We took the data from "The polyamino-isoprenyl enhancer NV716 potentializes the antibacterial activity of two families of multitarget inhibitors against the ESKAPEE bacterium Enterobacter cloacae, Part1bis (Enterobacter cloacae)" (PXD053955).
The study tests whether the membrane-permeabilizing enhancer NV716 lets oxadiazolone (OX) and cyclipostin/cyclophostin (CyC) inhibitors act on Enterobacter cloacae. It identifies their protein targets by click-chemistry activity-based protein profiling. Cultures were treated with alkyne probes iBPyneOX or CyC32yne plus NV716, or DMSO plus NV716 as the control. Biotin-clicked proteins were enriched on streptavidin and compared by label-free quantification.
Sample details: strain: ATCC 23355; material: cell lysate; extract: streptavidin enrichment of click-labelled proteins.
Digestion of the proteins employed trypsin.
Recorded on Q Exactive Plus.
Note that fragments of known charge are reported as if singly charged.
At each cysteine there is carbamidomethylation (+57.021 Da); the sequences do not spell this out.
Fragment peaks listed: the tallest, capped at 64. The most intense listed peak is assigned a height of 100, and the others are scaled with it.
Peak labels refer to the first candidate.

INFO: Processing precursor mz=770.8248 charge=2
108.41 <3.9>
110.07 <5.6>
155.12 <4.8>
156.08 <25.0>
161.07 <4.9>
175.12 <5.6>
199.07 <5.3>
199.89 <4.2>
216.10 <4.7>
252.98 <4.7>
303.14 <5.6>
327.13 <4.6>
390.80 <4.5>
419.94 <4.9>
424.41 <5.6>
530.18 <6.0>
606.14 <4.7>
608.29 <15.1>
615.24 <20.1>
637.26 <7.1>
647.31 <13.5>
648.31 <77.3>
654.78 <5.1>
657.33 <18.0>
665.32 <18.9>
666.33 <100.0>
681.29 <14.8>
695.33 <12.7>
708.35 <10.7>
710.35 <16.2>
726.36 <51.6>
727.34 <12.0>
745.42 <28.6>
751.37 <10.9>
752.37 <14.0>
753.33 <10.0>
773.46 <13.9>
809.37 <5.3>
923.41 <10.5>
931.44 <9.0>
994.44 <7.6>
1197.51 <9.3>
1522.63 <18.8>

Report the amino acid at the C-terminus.
The residue is histidine (H).

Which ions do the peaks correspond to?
{"156.08": "y1", "303.14": "y2", "608.29": "y5", "695.33": "y6", "809.37": "y7", "923.41": "y8", "994.44": "y9", "216.10": "b2", "654.78": "y12-17^2", "199.07": "b2-17", "327.13": "b3-18", "530.18": "b5-17", "110.07": "imm H"}

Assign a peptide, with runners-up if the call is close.
QSEDSANNSPHAFH (0.99)

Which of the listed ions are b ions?
b2.

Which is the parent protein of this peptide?
Mlc titration factor A (mtfA, A0A7H8UGH6), residues 252 to 265.